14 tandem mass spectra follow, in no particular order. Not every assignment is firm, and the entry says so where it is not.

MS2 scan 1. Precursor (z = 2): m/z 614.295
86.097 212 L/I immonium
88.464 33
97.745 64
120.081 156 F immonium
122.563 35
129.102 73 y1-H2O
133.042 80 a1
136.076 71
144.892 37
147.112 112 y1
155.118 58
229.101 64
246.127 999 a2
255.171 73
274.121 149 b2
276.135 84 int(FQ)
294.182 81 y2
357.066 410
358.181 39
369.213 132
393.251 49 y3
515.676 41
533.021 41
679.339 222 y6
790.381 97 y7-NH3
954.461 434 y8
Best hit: C[Carbamidomethyl]IFQGNDVFK
ID confidence: almost certain, 99%
Share of listed intensity explained: 71%
Order taken from the database: C1-I2, F3-Q4, G5-D7

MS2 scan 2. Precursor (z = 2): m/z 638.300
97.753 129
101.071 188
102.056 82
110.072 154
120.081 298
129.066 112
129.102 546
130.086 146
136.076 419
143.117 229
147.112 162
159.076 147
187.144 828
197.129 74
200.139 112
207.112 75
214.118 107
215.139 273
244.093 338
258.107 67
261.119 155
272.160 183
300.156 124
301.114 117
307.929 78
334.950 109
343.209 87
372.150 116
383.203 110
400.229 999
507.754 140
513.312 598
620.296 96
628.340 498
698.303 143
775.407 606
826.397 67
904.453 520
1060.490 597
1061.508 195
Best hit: unidentified

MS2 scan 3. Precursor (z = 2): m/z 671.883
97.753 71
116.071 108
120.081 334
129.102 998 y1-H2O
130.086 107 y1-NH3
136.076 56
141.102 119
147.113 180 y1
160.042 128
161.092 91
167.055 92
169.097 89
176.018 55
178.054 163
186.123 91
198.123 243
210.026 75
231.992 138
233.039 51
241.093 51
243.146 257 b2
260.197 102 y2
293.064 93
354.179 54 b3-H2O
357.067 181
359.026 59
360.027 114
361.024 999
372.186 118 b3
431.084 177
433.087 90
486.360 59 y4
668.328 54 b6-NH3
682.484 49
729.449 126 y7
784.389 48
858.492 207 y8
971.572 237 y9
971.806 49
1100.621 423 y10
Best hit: [Carbamidomethyl]-GKELEAGDLILK
ID confidence: about even, 50%
Alternatives: GK[Carbamidomethyl]ELEAGDLILK [less likely, 20%]
The doubt is over which residue is modified.

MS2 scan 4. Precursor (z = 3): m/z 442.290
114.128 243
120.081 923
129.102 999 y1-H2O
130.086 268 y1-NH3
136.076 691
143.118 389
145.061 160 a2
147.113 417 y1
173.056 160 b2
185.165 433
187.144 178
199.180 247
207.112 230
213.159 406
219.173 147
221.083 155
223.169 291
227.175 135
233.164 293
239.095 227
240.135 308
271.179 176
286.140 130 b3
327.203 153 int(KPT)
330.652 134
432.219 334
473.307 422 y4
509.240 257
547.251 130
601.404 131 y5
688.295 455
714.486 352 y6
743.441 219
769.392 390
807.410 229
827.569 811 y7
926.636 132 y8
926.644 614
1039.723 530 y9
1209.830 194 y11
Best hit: N[Deamidated]GIIVIIKPTKK
ID confidence: highly likely, 95%
Share of listed intensity explained: 37%
Order taken from the database: P9-K11

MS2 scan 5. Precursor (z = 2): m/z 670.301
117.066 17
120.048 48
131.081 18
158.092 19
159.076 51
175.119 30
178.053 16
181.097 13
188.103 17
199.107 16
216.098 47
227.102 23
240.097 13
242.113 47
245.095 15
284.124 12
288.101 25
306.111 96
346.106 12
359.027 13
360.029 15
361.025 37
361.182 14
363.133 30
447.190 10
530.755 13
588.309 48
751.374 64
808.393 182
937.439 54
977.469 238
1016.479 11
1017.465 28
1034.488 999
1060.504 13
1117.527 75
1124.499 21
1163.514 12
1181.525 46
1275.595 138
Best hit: no confident match

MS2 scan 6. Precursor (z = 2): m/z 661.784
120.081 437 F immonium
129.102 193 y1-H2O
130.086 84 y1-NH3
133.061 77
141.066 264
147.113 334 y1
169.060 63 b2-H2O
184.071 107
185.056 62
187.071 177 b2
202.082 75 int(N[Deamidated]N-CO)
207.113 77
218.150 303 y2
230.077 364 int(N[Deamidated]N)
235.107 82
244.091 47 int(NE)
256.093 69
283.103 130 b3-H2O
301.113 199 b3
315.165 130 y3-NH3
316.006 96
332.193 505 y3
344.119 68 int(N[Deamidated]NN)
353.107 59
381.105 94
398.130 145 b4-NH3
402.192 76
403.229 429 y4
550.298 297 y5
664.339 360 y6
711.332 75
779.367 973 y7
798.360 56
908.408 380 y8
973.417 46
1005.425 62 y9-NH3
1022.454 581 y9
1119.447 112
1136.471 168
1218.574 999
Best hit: AN[Deamidated]NNEDNFANAK
ID confidence: almost certain, 98%
Share of listed intensity explained: 72%
Protein's organism: Flavobacterium johnsoniae
Order taken from the database: A1-N2

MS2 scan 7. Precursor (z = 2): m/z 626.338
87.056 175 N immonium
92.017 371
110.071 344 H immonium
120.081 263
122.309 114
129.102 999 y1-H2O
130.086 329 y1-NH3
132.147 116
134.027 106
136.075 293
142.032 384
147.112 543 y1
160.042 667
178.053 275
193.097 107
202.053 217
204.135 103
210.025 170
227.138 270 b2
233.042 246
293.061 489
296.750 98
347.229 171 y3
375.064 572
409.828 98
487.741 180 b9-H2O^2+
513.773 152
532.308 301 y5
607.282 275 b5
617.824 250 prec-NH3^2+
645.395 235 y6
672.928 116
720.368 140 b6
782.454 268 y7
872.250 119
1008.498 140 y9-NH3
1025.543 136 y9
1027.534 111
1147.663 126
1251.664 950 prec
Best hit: [Formyl]-VVNEHLANSLK
ID confidence: highly likely, 85%
Share of listed intensity explained: 52%
Order taken from the database: V1-V2, N3-E4, A7-N8, S9-L10

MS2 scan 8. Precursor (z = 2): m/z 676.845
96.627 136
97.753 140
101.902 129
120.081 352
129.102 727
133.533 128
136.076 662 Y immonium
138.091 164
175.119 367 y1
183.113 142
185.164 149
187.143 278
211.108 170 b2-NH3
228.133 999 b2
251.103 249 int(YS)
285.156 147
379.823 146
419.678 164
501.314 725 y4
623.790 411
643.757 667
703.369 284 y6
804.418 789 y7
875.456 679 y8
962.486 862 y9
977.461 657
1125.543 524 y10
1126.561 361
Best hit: LNYSATSN[Deamidated]NIVR
ID confidence: highly likely, 95%
Share of listed intensity explained: 56%
Order taken from the database: L1-N2, S7-N8, N9-V11

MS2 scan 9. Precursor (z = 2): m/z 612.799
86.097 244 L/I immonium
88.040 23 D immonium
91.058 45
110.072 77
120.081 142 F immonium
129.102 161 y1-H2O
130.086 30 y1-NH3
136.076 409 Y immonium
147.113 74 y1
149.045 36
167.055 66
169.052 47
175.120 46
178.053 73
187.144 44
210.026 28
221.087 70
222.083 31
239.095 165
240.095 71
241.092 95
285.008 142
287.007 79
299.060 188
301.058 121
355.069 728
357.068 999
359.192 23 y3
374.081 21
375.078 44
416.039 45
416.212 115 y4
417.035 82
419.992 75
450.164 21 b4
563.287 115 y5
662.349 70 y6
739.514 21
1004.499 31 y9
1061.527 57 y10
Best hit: YGN[Deamidated]NIVFGPDK
ID confidence: about even, 50%
Alternatives: YGNN[Deamidated]IVFGPDK [about even, 50%]
The doubt is over which residue is modified.
Protein's organism: Flavobacterium johnsoniae

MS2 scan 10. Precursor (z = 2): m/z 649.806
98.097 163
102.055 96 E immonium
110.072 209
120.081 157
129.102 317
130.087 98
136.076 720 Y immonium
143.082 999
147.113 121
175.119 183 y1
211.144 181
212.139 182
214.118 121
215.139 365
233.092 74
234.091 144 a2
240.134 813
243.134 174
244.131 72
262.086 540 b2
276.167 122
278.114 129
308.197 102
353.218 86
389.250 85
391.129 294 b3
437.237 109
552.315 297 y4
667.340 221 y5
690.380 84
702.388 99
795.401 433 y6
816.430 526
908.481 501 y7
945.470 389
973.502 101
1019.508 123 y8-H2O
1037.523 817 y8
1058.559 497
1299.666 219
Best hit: [Carbamyl]-SMELQDTYLR
ID confidence: about even, 60%

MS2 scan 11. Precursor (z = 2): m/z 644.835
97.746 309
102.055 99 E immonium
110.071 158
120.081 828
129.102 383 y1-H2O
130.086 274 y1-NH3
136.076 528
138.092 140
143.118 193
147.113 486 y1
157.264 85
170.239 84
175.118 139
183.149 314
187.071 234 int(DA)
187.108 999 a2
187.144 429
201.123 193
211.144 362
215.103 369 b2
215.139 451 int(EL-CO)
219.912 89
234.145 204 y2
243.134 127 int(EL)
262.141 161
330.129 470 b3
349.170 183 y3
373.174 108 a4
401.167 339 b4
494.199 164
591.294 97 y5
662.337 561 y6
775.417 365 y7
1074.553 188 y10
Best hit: DVDALLAELN[Deamidated]SK
ID confidence: almost certain, 99%
Share of listed intensity explained: 59%
Protein's organism: Flavobacterium johnsoniae
Order taken from the database: D1-V2, E8-L9

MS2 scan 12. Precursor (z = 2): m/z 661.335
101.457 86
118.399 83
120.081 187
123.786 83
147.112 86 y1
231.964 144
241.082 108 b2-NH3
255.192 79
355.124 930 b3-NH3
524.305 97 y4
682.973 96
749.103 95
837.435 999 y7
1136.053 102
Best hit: QENLPTDYLTK
ID confidence: highly likely, 85%
Share of listed intensity explained: 70%
Protein's organism: Flavobacterium johnsoniae
Order taken from the database: Q1-L4, P5-D7, Y8-T10

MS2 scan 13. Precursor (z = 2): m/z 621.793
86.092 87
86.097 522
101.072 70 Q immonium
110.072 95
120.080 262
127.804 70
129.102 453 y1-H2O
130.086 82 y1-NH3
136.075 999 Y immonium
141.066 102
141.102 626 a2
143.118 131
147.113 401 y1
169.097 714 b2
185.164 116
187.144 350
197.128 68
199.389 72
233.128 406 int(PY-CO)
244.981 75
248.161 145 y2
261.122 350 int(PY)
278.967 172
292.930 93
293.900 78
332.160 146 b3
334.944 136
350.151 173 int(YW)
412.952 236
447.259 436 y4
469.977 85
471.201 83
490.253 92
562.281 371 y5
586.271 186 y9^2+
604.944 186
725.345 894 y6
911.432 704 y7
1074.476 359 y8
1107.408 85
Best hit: APYWYN[Deamidated]AQTK
ID confidence: almost certain, 98%
Share of listed intensity explained: 70%
Order taken from the database: A7-Q8

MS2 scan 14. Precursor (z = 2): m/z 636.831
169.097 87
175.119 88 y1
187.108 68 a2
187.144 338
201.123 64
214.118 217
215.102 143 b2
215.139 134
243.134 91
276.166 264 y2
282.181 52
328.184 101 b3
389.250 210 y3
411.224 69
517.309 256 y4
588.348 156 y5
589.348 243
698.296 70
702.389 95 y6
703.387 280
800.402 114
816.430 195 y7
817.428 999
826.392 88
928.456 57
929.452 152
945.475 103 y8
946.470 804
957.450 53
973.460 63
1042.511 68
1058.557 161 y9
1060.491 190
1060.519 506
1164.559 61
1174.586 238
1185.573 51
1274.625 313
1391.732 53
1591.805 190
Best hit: VN[Deamidated]LENNAQITR
ID confidence: almost certain, 98%
Share of listed intensity explained: 25%
Protein's organism: Flavobacterium johnsoniae
Order taken from the database: V1-N2

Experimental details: The sample was obtained from Flavobacterium johnsoniae. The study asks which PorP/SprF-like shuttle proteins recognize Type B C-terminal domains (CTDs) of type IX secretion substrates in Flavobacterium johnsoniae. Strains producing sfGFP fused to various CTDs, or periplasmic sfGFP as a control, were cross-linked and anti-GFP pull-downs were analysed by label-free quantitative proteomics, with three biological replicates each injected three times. Proteolysis was carried out with trypsin. Run on Q Exactive Plus. The software merged each recognised isotope cluster into one peak at charge 1.